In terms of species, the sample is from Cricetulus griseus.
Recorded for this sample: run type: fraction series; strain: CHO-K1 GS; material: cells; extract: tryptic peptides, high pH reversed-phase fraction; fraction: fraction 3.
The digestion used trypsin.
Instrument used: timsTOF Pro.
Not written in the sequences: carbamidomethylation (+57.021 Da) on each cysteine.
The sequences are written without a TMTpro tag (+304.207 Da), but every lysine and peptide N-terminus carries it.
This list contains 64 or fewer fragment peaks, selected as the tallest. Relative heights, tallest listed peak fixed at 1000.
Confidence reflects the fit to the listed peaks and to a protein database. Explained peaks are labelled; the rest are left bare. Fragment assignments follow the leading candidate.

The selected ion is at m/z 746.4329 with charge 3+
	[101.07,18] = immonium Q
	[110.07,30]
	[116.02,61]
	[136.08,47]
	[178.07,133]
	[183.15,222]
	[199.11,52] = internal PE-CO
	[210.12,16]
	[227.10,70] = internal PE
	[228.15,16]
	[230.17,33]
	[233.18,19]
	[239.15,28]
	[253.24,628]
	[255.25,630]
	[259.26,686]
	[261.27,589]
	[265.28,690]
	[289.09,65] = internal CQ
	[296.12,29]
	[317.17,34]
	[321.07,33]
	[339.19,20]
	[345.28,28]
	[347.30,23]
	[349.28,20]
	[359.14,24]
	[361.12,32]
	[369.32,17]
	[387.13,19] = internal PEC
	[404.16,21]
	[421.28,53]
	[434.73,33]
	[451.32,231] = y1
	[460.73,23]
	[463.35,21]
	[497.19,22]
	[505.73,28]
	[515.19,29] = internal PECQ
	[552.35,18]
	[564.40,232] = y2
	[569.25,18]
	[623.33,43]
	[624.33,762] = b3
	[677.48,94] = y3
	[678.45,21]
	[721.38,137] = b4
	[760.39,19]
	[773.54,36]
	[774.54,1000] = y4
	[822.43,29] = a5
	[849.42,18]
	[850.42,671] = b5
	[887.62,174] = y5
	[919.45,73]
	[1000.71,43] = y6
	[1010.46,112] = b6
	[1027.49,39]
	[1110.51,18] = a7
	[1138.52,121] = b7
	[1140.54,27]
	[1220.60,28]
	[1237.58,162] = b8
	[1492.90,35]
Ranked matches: {"FGDPECQVILPLLK": "firm, 99%"}
Mods: only the fixed ones
Mass error: -0.8 ppm
Matched intensity: 46%
Backbone bonds with an ion: 11 of 13
Protein: Trifunctional purine biosynthetic protein adenosine-3 (Gart, G3GT56)
Position in protein: 293-306
Organism: Cricetulus griseus
Measured neutral mass: 2236.277 Da